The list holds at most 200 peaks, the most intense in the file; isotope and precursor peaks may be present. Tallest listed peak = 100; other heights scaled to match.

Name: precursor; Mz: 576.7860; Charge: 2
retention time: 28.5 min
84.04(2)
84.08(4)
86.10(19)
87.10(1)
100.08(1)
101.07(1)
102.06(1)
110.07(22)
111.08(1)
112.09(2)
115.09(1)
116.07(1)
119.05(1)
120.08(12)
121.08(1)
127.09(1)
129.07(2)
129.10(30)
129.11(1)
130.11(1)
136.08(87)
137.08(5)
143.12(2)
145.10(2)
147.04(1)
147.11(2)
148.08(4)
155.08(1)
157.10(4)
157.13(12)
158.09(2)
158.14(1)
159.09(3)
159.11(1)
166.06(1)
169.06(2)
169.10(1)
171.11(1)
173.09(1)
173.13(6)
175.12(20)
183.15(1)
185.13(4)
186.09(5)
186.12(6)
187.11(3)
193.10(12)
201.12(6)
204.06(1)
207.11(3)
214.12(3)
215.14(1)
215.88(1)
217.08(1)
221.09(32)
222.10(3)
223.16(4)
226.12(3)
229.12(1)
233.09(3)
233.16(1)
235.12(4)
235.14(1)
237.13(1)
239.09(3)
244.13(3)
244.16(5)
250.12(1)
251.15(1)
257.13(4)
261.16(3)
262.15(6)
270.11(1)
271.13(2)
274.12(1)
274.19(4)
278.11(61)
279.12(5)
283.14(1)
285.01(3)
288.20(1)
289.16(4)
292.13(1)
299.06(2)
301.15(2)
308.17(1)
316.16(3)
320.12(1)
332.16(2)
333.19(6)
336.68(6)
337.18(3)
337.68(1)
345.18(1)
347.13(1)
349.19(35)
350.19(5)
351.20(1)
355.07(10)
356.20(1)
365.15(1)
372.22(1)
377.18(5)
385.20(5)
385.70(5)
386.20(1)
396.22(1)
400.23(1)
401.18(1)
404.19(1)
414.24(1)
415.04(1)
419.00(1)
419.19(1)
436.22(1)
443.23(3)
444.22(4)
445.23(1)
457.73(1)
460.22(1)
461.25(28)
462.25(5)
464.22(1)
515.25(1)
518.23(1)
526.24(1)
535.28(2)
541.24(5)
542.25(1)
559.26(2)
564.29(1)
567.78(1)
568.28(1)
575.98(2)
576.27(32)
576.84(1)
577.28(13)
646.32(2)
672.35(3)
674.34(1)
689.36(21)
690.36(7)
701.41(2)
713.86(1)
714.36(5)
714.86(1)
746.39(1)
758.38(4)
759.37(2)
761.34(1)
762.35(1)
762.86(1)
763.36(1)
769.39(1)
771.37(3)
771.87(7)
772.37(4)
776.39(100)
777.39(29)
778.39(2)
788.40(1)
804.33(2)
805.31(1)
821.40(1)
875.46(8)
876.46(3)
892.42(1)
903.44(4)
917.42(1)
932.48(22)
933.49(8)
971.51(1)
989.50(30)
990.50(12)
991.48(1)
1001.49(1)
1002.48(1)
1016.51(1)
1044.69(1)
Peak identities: 175.12 [y1], 262.15 [y2], 333.19 [y3], 461.25 [y4], 689.36 [y6], 345.18 [y6++], 776.39 [y7], 875.46 [y8], 932.48 [y9], 989.50 [y10], 221.09 [b2], 278.11 [b3], 377.18 [b4], 464.22 [b5], 158.09 [y1-NH3], 443.23 [y4-H2O], 444.22 [y4-NH3], 758.38 [y7-H2O], 759.37 [y7-NH3], 457.73 [y9-H2O++], 193.10 [a2], 250.12 [a3], 349.19 [a4], 436.22 [a5], 567.78 [precursor-H2O++], 129.10 [GV-CO internal], 157.10 [GV internal], 159.11 [VS-CO internal], 169.10 [VS-H2O internal], 173.13 [SL-CO internal], 187.11 [VS internal], 201.12 [SL internal], 214.12 [GGV internal], 226.12 [GVS-H2O internal], 229.12 [LD internal], 244.13 [GVS internal], 301.15 [GGVS internal], 84.04 [immonium Q-NH3], 86.10 [immonium L/I], 101.07 [immonium Q], 112.09 [immonium R-NH3], 129.11 [immonium R], 136.08 [immonium Y], 87.10 [immonium L/I isotope], 130.11 [GV-CO internal isotope], 137.08 [immonium Y isotope], 222.10 [b2 isotope], 279.12 [b3 isotope], 350.19 [a4 isotope], 462.25 [y4 isotope], 568.28 [precursor-H2O++ isotope], 690.36 [y6 isotope], 777.39 [y7 isotope], 778.39 [y7 2nd isotope], 876.46 [y8 isotope], 933.49 [y9 isotope], 990.50 [y10 isotope]
First choice: YGGVSLDQASR - 99%
Modifications: none
Precursor mass error: +0.3 ppm
Backbone bonds with an ion: 9 of 10
Taxon: Frankia alni
Order not shown by the fragments: L6-D7

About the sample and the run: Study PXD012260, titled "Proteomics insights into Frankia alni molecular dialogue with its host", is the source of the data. The specimen is from Frankia alni ACN14a. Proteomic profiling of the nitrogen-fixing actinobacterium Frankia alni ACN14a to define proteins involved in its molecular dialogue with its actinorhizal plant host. Sample details: strain: ACN14a. Proteins were cut into peptides with trypsin. The spectra were recorded on Q Exactive.